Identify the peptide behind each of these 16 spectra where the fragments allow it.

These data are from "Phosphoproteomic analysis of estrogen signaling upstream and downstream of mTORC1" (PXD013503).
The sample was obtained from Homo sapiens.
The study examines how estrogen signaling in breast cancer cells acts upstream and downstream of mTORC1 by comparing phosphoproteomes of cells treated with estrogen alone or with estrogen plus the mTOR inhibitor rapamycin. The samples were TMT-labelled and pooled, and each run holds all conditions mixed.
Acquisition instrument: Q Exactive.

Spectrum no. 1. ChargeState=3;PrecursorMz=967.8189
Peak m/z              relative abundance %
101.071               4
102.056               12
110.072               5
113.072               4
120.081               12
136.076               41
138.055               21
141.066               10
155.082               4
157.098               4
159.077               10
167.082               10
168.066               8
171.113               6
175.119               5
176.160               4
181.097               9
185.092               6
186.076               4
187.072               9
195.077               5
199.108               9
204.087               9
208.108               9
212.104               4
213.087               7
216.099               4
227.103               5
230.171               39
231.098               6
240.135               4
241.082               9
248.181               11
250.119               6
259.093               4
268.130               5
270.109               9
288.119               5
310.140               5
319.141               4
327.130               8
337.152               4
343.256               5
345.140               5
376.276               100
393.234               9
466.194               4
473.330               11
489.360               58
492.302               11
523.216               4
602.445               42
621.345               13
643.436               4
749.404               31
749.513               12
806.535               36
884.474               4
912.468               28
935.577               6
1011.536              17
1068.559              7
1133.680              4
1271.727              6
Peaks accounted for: no assignments
Peptide candidates: no reliable match
Neutral mass: 2900.435 Da

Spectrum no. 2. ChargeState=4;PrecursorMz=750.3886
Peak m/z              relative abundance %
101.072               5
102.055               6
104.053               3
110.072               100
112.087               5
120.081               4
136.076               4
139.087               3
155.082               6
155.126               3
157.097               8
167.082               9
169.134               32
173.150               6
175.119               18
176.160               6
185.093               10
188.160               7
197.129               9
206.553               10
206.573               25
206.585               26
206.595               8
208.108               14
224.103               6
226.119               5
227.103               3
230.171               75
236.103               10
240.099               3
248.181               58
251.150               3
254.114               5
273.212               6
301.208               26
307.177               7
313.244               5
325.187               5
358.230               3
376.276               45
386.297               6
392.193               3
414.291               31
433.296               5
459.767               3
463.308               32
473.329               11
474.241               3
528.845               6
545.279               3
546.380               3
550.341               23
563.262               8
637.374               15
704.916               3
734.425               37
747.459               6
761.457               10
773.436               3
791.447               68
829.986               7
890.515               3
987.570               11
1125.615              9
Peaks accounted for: no assignments
Peptide candidates: no reliable match
Neutral mass: 2997.525 Da

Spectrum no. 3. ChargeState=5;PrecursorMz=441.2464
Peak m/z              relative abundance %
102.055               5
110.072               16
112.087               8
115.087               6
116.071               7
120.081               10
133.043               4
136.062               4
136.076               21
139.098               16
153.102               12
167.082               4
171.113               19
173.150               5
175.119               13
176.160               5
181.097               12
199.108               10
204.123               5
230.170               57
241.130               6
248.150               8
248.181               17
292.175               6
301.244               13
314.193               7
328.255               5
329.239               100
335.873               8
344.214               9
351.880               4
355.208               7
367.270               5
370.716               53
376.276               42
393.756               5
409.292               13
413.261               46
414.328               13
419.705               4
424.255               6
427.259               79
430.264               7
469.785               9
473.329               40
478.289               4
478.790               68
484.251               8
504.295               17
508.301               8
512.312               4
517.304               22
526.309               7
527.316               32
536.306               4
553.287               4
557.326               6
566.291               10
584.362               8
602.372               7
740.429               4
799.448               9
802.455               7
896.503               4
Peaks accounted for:
* 376.276 = y1 +K(+229.16)
* 473.329 = y2 +P
* 602.372 = y3 +E
* 430.264 = y5^2 +TR
* 478.790 = y6^2 +P
* 527.316 = y7^2 +P
* 351.880 = y7^3
* 419.705 = b5^2
* 584.362 = y3-H2O
* 469.785 = y6-H2O^2
* 557.326 = b3-NH3
* 740.429 = b5-H3PO4
* 370.716 = b5-H3PO4^2
* 427.259 = b6-H3PO4^2
* 526.309 = b8-H3PO4^2
* 566.291 = b8-H2O^2
* 355.208 = RTP internal
* 484.251 = PTRE internal
* 102.055 = imm E
* 112.087 = imm R-NH3
* 230.170 = cleaved tag
Peptide candidates:
1. (+229.16)-SRTPS(+79.97)LPTPPTREPK(+229.16) (0.90)
2. (+229.16)-S(+79.97)RTPSLPTPPTREPK(+229.16) (0.05)
Too few site-determining ions to place the modification firmly.
Mods: a TMT 6/10/11-plex tag on the N-terminus, phosphorylation on S5 and a TMT 6/10/11-plex tag on K15; Monoisotopic mass: 2201.1975 Da; Protein's organism: Homo sapiens; Neutral mass: 2201.196 Da; Residues the ladder does not order: S1-S5, L6-T8, T11-R12

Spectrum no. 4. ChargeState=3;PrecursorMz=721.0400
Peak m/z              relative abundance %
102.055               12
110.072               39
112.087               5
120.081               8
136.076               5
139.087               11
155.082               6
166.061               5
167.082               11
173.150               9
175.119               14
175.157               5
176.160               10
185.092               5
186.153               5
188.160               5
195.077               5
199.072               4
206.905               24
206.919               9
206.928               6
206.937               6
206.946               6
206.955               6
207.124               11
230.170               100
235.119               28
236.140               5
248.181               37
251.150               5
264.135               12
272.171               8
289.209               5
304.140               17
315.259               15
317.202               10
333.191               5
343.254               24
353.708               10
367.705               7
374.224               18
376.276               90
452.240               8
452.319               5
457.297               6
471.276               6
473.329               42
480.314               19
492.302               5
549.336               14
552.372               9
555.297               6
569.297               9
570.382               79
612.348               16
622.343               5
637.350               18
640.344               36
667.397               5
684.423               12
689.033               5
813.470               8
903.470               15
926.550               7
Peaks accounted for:
* 376.276 = y1 +K(+229.16)
* 473.329 = y2 +P
* 570.382 = y3 +P
* 684.423 = y4 +N
* 813.470 = y5 +E
* 926.550 = y6 +L
* 343.254 = b1 +(+229.16)-L
* 480.314 = b2 +H
* 640.344 = b3 +C(+57.02)
* 552.372 = y3-H2O
* 667.397 = y4-NH3
* 903.470 = b6-H3PO4
* 452.240 = b6-H3PO4^2
* 569.297 = b8-H3PO4^2
* 315.259 = a1
* 452.319 = a2
* 612.348 = a3
* 207.124 = PH-CO internal
* 235.119 = PH internal
* 251.150 = HL internal
* 102.055 = imm E
* 110.072 = imm H
* 230.170 = cleaved tag
Peptide candidates:
1. (+229.16)-LHC(+57.02)PPS(+79.97)PHLENPPK(+229.16) (0.99)
Mods: a TMT 6/10/11-plex tag on the N-terminus, carbamidomethylation on C3, phosphorylation on S6 and a TMT 6/10/11-plex tag on K14; Monoisotopic mass: 2160.0957 Da; Protein's organism: Homo sapiens; Neutral mass: 2160.098 Da; Residues the ladder does not order: P4-H8

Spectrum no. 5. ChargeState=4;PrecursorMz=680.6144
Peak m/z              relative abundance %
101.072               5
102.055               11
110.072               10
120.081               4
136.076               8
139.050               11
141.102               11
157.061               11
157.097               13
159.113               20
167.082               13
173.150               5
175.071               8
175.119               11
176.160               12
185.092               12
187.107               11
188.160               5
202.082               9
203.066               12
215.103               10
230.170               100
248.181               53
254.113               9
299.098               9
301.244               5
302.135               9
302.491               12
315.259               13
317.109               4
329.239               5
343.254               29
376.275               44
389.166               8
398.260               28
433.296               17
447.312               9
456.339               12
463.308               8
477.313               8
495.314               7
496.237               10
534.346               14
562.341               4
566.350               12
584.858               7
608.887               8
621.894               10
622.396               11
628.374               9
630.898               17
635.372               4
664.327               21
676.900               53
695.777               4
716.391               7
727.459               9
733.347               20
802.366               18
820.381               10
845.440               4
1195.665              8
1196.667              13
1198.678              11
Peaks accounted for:
* 376.275 = y1 +K(+229.16)
* 477.313 = y4^2 +GYK(+229.16)
* 584.858 = y6^2 +SQ
* 628.374 = y7^2 +S
* 676.900 = y8^2 +P
* 329.239 = b1 +(+229.16)-V
* 496.237 = b2 +S(+79.97)
* 664.327 = b4 +PA
* 398.260 = b2-H3PO4
* 495.314 = b3-H3PO4
* 566.350 = b4-H3PO4
* 733.347 = b5-H2O
* 820.381 = b6-H2O
* 301.244 = a1
* 299.098 = DSN-H2O internal
* 302.135 = SVD internal
* 317.109 = DSN internal
* 389.166 = SSVD internal
* 101.072 = imm Q
* 136.076 = imm Y
* 230.170 = cleaved tag
Peptide candidates:
1. (+229.16)-VS(+79.97)PASSVDSNIPSSQGYK(+229.16)K(+229.16) as its M+1 isotope (0.98)
Mods: a TMT 6/10/11-plex tag on the N-terminus, phosphorylation on S2, a TMT 6/10/11-plex tag on K18 and a TMT 6/10/11-plex tag on K19; Monoisotopic mass: 2717.4246 Da; Protein's organism: Homo sapiens; Neutral mass: 2718.428 Da (M+1 peak); Residues the ladder does not order: P3-A4, S5-I11, S14-Q15, G16-K18

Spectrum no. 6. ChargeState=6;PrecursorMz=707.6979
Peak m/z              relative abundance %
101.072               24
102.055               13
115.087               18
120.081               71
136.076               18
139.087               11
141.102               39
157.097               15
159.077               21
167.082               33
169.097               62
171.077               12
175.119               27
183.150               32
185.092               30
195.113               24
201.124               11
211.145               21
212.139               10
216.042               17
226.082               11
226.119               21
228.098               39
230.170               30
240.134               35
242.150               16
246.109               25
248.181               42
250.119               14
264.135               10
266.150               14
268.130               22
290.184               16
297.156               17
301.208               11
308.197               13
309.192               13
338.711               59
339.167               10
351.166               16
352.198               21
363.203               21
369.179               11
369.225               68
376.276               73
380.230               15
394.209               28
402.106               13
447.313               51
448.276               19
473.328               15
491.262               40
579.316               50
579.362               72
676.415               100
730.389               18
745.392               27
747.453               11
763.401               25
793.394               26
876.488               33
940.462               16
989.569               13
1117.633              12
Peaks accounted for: no assignments
Peptide candidates: not identified
Neutral mass: 4240.144 Da

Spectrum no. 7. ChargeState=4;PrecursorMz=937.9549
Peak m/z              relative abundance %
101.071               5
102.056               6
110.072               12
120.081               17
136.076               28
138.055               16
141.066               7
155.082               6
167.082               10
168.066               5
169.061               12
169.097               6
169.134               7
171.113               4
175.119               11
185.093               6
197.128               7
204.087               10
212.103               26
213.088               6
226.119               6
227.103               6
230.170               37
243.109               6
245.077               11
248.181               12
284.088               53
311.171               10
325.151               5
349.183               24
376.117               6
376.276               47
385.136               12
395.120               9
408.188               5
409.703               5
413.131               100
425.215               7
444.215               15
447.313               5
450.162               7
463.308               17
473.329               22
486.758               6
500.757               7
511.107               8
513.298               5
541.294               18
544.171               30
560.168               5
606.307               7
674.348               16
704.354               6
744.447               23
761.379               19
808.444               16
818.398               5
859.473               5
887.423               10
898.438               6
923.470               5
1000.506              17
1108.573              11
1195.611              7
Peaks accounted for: no assignments
Peptide candidates: no reliable match
Neutral mass: 3747.790 Da

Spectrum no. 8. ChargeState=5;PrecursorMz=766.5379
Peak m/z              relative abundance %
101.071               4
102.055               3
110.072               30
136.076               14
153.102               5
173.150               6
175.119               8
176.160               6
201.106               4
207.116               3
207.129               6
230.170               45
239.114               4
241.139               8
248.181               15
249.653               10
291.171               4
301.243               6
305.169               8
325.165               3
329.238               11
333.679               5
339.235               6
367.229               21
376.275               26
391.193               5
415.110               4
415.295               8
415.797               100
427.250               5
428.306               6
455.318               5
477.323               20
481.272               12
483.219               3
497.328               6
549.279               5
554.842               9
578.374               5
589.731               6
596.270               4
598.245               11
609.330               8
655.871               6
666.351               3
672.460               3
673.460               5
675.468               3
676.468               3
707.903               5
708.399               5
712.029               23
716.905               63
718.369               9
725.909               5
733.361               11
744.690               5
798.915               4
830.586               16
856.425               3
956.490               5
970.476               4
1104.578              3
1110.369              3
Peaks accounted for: no assignments
Peptide candidates: unknown
Neutral mass: 3827.653 Da

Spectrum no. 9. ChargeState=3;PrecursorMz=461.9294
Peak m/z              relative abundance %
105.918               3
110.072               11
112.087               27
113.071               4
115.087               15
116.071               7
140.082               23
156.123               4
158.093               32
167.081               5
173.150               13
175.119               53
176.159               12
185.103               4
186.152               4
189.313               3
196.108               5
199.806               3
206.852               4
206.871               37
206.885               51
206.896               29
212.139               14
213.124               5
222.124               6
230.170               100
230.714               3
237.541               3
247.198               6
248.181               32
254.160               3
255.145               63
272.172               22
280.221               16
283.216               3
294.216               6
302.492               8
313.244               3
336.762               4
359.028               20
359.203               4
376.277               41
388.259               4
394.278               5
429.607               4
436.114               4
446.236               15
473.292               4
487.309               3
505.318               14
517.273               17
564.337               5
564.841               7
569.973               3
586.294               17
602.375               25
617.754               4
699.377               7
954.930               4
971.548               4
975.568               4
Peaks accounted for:
* 175.119 = y1 +R
* 272.172 = y2 +P
* 359.203 = y3 +S
* 446.236 = y4 +S
* 517.273 = y5 +A
* 294.216 = b1^2 +(+229.16)-K(+229.16)
* 158.093 = y1-NH3
* 254.160 = y2-H2O
* 255.145 = y2-NH3
* 586.294 = y6-H3PO4
* 699.377 = y7-H3PO4
* 112.087 = imm R-NH3
* 230.170 = cleaved tag
Peptide candidates:
1. (+229.16)-K(+229.16)LS(+79.97)ASSPR (0.98)
Mods: a TMT 6/10/11-plex tag on the N-terminus, a TMT 6/10/11-plex tag on K1 and phosphorylation on S3; Monoisotopic mass: 1382.7689 Da; Protein's organism: Homo sapiens; Neutral mass: 1382.766 Da; Residues the ladder does not order: L2-S3

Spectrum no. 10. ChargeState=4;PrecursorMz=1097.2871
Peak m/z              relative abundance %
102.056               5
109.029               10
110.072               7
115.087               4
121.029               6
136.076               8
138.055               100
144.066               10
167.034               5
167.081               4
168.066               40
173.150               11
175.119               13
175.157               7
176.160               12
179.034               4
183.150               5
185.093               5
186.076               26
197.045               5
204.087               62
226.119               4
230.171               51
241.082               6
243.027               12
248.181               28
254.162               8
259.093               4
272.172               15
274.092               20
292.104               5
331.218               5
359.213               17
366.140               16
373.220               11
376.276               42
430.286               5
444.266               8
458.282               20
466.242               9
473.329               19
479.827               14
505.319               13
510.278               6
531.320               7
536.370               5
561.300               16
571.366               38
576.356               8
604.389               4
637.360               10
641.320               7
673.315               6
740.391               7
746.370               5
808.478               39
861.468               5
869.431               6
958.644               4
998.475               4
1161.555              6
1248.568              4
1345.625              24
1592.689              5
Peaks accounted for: no assignments
Peptide candidates: unknown
Neutral mass: 4385.119 Da

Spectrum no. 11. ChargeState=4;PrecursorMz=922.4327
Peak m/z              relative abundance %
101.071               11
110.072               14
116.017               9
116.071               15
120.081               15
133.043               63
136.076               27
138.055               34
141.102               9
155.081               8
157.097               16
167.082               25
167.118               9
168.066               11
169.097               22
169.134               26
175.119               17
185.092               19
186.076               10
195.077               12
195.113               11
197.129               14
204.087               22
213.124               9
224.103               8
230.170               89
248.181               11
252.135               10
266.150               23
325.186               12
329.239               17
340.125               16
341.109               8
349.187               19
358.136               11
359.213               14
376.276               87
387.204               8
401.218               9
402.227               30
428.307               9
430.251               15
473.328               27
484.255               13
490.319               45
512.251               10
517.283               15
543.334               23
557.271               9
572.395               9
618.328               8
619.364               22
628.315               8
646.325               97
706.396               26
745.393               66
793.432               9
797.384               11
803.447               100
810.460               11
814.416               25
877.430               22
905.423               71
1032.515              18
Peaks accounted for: no assignments
Peptide candidates: unknown
Neutral mass: 3685.702 Da

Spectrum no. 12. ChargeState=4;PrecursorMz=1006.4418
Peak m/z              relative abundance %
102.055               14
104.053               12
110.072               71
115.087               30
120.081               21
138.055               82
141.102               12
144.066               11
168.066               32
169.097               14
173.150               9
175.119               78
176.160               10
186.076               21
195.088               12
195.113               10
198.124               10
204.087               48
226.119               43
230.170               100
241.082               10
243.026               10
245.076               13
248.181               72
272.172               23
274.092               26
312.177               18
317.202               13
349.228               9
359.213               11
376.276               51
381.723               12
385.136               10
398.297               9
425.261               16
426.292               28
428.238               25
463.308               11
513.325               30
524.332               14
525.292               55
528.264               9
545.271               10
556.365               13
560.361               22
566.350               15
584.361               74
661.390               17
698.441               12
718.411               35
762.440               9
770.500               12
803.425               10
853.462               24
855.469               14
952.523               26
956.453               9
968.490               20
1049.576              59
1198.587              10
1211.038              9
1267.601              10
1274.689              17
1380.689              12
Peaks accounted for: no assignments
Peptide candidates: unidentified
Neutral mass: 4021.738 Da

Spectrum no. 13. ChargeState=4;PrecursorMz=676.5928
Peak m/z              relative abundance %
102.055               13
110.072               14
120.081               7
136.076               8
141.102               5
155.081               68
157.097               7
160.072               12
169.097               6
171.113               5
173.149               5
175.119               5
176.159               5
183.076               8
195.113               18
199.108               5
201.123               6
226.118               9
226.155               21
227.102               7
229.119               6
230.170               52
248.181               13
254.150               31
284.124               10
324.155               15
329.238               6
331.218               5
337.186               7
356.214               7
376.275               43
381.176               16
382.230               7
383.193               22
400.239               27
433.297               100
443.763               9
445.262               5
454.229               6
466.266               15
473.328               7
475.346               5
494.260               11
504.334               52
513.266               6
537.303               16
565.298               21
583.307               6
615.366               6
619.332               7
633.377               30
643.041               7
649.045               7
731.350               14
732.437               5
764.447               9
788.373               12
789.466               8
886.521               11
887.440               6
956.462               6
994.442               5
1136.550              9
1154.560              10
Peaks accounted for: no assignments
Peptide candidates: no reliable match
Neutral mass: 2702.342 Da

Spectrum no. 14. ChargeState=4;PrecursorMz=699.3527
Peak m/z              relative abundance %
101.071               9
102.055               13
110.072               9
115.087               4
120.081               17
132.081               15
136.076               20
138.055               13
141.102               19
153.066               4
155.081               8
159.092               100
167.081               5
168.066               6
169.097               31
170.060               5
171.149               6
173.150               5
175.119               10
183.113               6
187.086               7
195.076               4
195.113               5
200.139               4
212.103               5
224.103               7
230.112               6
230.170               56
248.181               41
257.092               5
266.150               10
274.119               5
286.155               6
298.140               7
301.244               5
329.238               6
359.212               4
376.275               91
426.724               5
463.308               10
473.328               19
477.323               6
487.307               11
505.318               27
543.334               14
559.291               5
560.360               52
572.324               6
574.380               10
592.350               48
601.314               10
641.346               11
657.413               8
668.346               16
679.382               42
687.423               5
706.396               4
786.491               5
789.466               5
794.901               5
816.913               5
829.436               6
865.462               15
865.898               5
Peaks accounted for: no assignments
Peptide candidates: unidentified
Neutral mass: 2793.382 Da

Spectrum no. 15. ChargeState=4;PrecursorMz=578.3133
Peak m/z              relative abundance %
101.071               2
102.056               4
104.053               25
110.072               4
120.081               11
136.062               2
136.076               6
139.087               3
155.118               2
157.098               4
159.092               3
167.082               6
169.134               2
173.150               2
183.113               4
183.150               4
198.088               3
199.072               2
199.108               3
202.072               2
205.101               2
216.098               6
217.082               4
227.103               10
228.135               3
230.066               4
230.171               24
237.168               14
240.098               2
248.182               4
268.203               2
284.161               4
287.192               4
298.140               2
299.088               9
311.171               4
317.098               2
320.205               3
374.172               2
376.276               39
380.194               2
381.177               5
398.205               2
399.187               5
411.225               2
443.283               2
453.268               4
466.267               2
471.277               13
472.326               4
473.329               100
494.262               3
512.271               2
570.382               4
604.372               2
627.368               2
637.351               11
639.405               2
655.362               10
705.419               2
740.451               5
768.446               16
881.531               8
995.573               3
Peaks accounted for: no assignments
Peptide candidates: no reliable match
Neutral mass: 2309.224 Da

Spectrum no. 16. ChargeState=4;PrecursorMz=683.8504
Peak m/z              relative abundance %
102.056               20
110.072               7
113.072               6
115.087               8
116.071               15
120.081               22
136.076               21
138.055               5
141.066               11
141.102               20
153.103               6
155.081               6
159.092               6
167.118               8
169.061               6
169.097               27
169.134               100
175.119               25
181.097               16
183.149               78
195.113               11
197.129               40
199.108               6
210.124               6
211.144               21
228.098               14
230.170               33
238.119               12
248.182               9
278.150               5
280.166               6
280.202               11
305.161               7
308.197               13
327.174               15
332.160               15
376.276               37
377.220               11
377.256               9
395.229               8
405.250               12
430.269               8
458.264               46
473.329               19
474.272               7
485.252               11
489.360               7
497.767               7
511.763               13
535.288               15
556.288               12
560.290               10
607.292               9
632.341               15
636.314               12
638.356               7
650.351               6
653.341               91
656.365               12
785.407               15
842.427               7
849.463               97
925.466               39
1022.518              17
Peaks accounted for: no assignments
Peptide candidates: no reliable match
Neutral mass: 2731.372 Da